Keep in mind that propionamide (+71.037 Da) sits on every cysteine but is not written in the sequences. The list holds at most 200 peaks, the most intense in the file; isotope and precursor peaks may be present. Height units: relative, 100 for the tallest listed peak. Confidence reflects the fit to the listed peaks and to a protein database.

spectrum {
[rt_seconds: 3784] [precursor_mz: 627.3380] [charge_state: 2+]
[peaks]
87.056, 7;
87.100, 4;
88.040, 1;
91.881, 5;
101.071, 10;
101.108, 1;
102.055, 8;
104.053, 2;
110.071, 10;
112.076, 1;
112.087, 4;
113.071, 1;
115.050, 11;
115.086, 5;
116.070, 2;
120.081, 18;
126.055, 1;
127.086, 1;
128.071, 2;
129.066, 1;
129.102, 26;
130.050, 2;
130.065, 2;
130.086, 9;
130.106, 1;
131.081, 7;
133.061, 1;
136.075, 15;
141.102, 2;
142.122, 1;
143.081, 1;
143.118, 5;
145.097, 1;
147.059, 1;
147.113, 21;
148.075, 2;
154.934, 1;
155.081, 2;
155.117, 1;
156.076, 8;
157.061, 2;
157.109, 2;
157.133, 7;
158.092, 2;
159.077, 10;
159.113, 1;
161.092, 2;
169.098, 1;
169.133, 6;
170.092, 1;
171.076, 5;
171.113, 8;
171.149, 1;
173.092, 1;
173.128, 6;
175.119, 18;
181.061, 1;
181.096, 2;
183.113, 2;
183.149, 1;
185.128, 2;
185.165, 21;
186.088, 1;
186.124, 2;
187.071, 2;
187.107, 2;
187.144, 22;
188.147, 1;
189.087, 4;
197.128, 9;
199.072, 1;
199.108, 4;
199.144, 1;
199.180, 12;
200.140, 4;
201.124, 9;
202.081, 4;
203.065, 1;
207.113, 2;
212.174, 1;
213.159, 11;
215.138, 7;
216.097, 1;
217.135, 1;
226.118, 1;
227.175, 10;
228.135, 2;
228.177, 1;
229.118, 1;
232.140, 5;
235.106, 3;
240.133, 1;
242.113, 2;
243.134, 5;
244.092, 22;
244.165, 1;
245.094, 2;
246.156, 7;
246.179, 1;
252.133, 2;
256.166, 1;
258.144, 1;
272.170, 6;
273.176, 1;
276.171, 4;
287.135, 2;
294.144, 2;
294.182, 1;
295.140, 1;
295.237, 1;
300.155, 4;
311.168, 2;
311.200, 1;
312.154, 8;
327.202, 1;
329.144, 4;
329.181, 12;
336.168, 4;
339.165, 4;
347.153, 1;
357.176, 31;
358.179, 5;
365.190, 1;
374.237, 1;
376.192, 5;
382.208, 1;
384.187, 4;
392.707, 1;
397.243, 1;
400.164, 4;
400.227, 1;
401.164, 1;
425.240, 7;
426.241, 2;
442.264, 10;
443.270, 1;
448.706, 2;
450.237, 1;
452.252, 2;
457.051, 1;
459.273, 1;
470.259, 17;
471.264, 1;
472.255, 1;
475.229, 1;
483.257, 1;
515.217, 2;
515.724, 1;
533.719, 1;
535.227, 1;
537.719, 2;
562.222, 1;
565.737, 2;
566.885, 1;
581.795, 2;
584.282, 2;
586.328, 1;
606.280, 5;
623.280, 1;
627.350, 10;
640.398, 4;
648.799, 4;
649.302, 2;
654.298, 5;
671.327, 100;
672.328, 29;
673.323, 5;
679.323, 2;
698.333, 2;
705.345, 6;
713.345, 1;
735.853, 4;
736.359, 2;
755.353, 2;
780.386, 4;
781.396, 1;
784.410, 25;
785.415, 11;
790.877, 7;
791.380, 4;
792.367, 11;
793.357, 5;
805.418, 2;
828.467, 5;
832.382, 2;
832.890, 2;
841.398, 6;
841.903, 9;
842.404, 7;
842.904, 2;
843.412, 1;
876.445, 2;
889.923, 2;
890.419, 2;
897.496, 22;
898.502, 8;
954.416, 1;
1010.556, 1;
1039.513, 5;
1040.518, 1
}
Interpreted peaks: y1+ +R (175.119), y2+ +P (272.170), y3+ +Q (400.227), y5+ +PC (671.327), y5++ (336.168), y6+ +I (784.410), y6++ (392.707), y7+ +L (897.496), b2+ +GG (115.050), b3+ +E (244.092), b4+ +I (357.176), b5+ +L (470.259), y1-H2O+ (157.109), y1-NH3+ (158.092), y5-NH3+ (654.298), b4-H2O+ (339.165), b5-H2O+ (452.252), a2+ (87.056), a3+ (216.097), a4+ (329.181), a5+ (442.264), int(GEI) (300.155), int(PCQ) (400.164), Q immonium (101.071), E immonium (102.055), R-NH3 immonium (112.087), b3+ M+1 (245.094), y2+ M+1 (273.176), b4+ M+1 (358.179), int(PCQ) M+1 (401.164), a5+ M+1 (443.270), b5+ M+1 (471.264), y5+ M+1 (672.328), y6+ M+1 (785.415), y7+ M+1 (898.502)
Putative peptide: GGEILIPCQPR (high, 99%)
PTMs: only the fixed ones
Formula: C54H92N16O16S
Calculated monoisotopic mass: 1252.6598 Da
Precursor error: +1.3 ppm
Explained intensity: 39%
Bonds covered: 8 of 10

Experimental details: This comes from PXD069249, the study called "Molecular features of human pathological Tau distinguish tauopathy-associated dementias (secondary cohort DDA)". Sample organism: Homo sapiens. Sample details: material: brain tissue, Brodmann area 39; extract: sarkosyl-insoluble fraction; clinical group: corticobasal degeneration. For digestion, trypsin was used. Spectra were acquired by HCD fragmentation; the instrument was Q Exactive HF.